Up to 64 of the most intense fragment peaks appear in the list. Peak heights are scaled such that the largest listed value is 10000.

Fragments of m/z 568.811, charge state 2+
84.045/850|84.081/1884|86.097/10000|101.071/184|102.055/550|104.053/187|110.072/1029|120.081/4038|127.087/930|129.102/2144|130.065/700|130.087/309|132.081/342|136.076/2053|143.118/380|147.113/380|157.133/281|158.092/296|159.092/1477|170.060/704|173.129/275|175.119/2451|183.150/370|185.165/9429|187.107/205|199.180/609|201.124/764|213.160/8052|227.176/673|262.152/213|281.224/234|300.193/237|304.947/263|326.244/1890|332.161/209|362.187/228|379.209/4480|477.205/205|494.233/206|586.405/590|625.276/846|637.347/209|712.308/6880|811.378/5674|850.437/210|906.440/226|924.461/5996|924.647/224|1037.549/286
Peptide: VLLVSMDGFR (0.99)
Modified residues: none
Chemical formula: C51H85N13O14S
Calculated monoisotopic mass: 1135.6060 Da
Intensity explained: 78%
Protein match: Ectonucleotide pyrophosphatase/phosphodiesterase family member 5 (DPMN_032503, A0A9D4RKB4)
Protein positions: 22-31
Measured neutral mass: 1135.607 Da
Marked peaks: 86.097 [immonium L/I], 104.053 [immonium M], 120.081 [immonium F], 158.092 [y1-NH3], 175.119 [y1], 185.165 [a2], 187.107 [internal VS], 199.180 [internal LL-CO], 213.160 [b2], 227.176 [internal LL], 300.193 [internal LVS], 326.244 [b3], 362.187 [y3-NH3], 379.209 [y3], 477.205 [y4-NH3], 494.233 [y4], 625.276 [y5], 712.308 [y6], 811.378 [y7], 924.461 [y8], 1037.549 [y9]

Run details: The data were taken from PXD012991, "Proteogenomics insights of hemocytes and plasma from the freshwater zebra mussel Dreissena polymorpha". This one is from Dreissena polymorpha. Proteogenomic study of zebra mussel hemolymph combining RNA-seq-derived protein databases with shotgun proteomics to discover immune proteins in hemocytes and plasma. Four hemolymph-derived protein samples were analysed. For digestion, trypsin was used. Instrument of acquisition: Q Exactive.